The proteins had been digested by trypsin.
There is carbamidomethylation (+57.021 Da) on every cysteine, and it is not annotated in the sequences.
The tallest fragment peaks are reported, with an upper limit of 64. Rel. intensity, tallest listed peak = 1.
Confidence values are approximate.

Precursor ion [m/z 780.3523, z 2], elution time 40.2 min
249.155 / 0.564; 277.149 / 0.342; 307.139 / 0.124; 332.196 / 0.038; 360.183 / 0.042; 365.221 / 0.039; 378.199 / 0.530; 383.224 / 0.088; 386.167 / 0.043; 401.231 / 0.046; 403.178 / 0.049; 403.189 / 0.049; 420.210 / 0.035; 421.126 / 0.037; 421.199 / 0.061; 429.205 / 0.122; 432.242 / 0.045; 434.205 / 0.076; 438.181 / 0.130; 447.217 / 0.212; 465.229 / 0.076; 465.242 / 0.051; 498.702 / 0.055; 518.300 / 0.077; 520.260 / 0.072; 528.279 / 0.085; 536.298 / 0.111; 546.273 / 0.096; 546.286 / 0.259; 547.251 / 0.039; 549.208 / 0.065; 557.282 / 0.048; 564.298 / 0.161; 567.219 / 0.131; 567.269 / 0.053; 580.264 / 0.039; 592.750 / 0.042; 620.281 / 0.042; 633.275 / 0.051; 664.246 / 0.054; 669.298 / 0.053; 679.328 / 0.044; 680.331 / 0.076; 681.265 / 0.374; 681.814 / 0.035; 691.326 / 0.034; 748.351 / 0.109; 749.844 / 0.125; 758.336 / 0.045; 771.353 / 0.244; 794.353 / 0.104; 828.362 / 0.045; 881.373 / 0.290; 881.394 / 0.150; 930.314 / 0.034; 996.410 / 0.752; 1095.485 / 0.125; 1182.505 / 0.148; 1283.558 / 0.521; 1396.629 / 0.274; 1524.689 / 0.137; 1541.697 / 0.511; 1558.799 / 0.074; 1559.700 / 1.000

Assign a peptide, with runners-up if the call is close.
YLTSVDSINEMCK
Est. probability: 99%

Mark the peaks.
1559.700 = precursor | 996.410 = y8 | 249.155 = a2 | 378.199 = b3 | 1283.558 = y11 | 681.265 = y5 | 277.149 = b2 | 1396.629 = y12 | 546.286 = b5-H2O | 771.353 = precursor-H2O(2+) | 447.217 = b4-H2O | 564.298 = b5 | 881.394 = y7 | 1182.505 = y10 | 567.219 = y4 | 438.181 = y3 | 1095.485 = y9 | 307.139 = y2 | 748.351 = b7-H2O | 794.353 = y6 | 465.229 = b4 | 549.208 = y4-H2O | 498.702 = y8(2+) | 664.246 = y5-NH3 | 633.275 = y11-H2O(2+) | 403.178 = int. TSVD | 679.328 = b6 | 360.183 = b3-H2O